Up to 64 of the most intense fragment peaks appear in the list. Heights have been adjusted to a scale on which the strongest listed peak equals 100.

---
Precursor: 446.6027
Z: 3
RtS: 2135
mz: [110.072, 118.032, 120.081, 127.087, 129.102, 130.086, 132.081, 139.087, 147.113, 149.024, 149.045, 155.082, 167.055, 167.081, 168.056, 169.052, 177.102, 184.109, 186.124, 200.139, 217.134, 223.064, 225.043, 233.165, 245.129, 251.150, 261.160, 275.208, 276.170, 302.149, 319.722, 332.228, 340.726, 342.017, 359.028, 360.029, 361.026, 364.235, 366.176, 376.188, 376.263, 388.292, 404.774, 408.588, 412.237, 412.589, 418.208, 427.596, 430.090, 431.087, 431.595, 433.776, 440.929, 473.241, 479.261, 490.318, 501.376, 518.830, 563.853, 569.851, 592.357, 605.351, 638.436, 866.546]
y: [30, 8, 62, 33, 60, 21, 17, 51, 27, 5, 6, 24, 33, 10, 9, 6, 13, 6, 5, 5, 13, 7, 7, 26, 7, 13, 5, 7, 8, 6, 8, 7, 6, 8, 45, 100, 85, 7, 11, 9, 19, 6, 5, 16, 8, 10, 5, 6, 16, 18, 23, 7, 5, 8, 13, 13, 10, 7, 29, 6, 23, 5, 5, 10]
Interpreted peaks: no ion series assigned
Putative IDs: unassigned

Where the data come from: The sample: method: data-dependent acquisition. Protease for the digest: trypsin. For these spectra the fragmentation method was HCD.